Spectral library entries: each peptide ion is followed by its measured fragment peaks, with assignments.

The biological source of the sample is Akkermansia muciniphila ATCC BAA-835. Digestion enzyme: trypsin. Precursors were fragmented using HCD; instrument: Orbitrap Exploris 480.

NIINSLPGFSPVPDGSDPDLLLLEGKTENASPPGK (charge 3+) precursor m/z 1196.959
129.102 73 y1-H2O
200.139 276 a2
228.134 408 b2
296.196 97
297.157 179 internal INS-H2O
301.188 53 y3
315.165 127 internal INS
341.218 321 b3
371.172 51
389.183 109 internal PGFS
398.240 794 y4
409.281 60
410.239 207
429.208 50
455.260 134 b4
472.167 85 internal PDGSD
485.272 120 y5
507.255 54
523.324 148
524.280 346 b5-H2O
525.276 128
542.293 387 b5
557.310 66
585.304 292 internal PGFSPV
592.344 72
593.335 62
609.376 94
610.358 107
620.342 109
621.329 56
627.385 100 a6
637.367 266 b6-H2O
638.359 189 b6-NH3
655.379 207 b6
668.289 64
670.350 71 y7
797.380 173
799.391 66 y8
900.439 51 y9
940.013 129 y18++
956.514 57 b9
978.833 178
1043.547 62 b10
1056.464 329
1069.550 82 y21++
1085.557 142 y11
1175.593 448 y23++
1188.588 90
1191.255 52
1214.611 104 y12
1268.560 52
1273.657 349 y25++
1308.677 55
1317.213 166
1317.676 251
1327.662 98
1391.199 58
1419.204 54 y28++
1440.758 78 y14
1458.737 98 y29-H2O++
1459.240 208 y29-NH3++
1467.745 999 y29++
1524.783 60
1879.017 104 y18
Est. probability: 99%

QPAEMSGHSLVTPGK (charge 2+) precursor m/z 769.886
129.102 95 y1-H2O
136.076 115
141.102 80 internal PA-CO
147.112 55 y1
169.097 172 internal PA
201.086 47 internal AE
204.133 61 y2
223.105 47
301.187 619 y3
316.148 56
332.162 108
346.206 49
383.153 61
402.235 207 y4
409.172 92 b4-NH3
421.168 60
454.186 57 b9-H2O++
461.202 125
483.269 71
589.261 177
601.778 52
620.305 57
657.328 72 y13++
661.333 67
674.355 65
685.858 167
691.357 81
696.851 92 y14-H2O++
702.343 144
705.861 82 y14++
712.359 57
721.371 110
751.880 81
752.371 124
760.390 75
760.883 860 precursor-H2O++
761.377 999 precursor-NH3++
764.004 54
821.323 49 b8-NH3
837.458 650
885.938 104
908.358 175 b9-NH3
908.848 55
935.473 82
935.961 46
950.554 137
951.530 50
970.996 88
982.537 98 y10
1021.446 76 b10-NH3
1061.567 67
1067.522 56
1078.613 75
1113.551 50 y11
1119.511 52 b11-H2O
1120.511 127 b11-NH3
1193.574 52
1202.548 59
1203.547 143
1204.525 55
1207.638 71
1220.575 128 b12-H2O
1221.559 155 b12-NH3
1370.687 51
Est. probability: 99%

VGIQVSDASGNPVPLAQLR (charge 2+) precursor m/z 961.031
101.071 64 Imm-Q
110.071 207
129.102 172 a2
175.119 103 y1
242.151 89 internal IQ
270.181 70 b3
285.133 88
299.171 125 internal GIQ
342.156 67
368.171 107
386.182 308
398.240 305 b4
404.261 126
416.262 102 y3
452.287 72
469.314 91 a5
487.299 105 y4
497.308 121 b5
505.254 90
533.252 132
604.288 163
697.436 999 y6
719.365 115
735.333 80
770.406 64 b8
774.353 70
788.895 109
848.413 113
863.384 73
878.761 410
879.090 171
893.558 786 y8
912.437 88
934.426 69
952.473 84
955.463 97
974.984 113
991.440 87
1007.600 129 y9
1010.503 140
1028.500 118 b11
1046.027 75
1064.621 321 y10
1074.535 336
1075.017 120
1076.525 159
1136.537 79
1140.054 343
1140.542 126
1151.656 366 y11
1175.569 610
1189.599 59
1193.521 95
1222.691 234 y12
1246.628 123
1249.104 502
1306.605 61
1317.629 71
1333.659 183
1337.716 189 y13
1424.751 609 y14
1448.686 246
1523.818 188 y15
1576.786 106
Est. probability: 99%

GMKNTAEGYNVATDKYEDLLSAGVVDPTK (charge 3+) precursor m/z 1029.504
114.510 146
129.102 820 y1-H2O
147.113 87 y1
175.119 83
242.150 260
317.165 79 b3
345.214 754 y3
370.209 96
431.206 149 b4
460.242 227 y4
532.254 86 b5
559.309 98 y5
603.294 79 b6
715.409 160 y7
716.402 104
732.332 97 b7
786.439 150 y8
818.438 83
873.469 329 y9
917.481 119
926.477 85
937.949 118
961.464 116
965.215 94
965.465 209
965.716 146
967.487 302
986.562 190 y10
994.934 101
1002.560 999
1012.493 83
1018.497 124
1024.178 279
1031.135 262
1031.567 85
1051.485 91
1059.193 89
1099.632 107 y11
1100.643 119 y11 13C
1143.561 91
1144.071 151
1178.587 154
1179.096 266
1214.673 101 y12
1215.649 102
1243.138 111
1243.612 189
1244.217 128
1249.930 558
1251.254 106
1278.647 184
1279.605 147
1286.946 124
1292.664 98
1292.949 101
1329.163 99
1329.654 284
1330.184 122
1343.687 98 y13
1344.697 133 y13 13C
1372.659 215
1386.195 132
1386.681 525
1507.783 108
Est. probability: 98%